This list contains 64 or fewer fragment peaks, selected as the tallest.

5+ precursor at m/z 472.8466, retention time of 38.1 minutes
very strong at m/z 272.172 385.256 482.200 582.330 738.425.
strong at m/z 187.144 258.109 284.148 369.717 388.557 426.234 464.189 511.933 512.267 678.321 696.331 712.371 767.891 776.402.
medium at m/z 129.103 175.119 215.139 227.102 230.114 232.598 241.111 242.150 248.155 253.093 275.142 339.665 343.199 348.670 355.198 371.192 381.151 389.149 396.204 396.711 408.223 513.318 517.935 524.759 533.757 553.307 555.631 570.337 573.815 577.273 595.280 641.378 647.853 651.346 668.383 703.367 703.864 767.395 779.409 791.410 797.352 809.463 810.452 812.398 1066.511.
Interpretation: DHQTITIQEMPEKAPAGQLPR - very strong
Calculated monoisotopic mass: 2359.1954 Da; Error: +0.5 ppm; Bond coverage: 17 of 20; Protein match: DNA replication licensing factor MCM3 (MCM3, P25205); Position in protein: 195-215; Precursor neutral mass: 2359.197 Da
Fragment matches: {"y(1)": 175.119, "internal TI-CO": 187.144, "internal TI": 215.139, "internal PE": 227.102, "internal QT": 230.114, "b(4)-H2O++": 232.598, "internal IQ": 242.150, "b(2)": 253.093, "internal QE": 258.109, "y(2)": 272.172, "b(6)-H2O++": 339.665, "internal QTI": 343.199, "b(6)++": 348.670, "internal PEK": 355.198, "y(7)++": 369.717, "internal IQE": 371.192, "b(3)": 381.151, "y(3)": 385.256, "y(11)+++": 388.557, "internal QEM": 389.149, "b(7)-H2O++": 396.204, "internal PEKA": 426.234, "b(4)-H2O": 464.189, "b(4)": 482.200, "y(4)": 513.318, "y(14)+++": 517.935, "b(9)-H2O++": 524.759, "b(9)++": 533.757, "y(5)-NH3": 553.307, "y(15)+++": 555.631, "y(5)": 570.337, "y(11)-NH3++": 573.815, "b(5)-H2O": 577.273, "y(11)++": 582.330, "b(5)": 595.280, "y(6)": 641.378, "y(12)++": 647.853, "b(6)-H2O": 678.321, "b(6)": 696.331, "y(13)-NH3++": 703.864, "y(13)++": 712.371, "y(7)": 738.425, "y(14)-H2O++": 767.395, "y(14)-NH3++": 767.891, "y(14)++": 776.402, "b(7)-H2O": 791.410, "y(8)": 809.463, "b(9)": 1066.511}

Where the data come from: The specimen is from Homo sapiens. enzyme=trypsin. Fragmentation: HCD.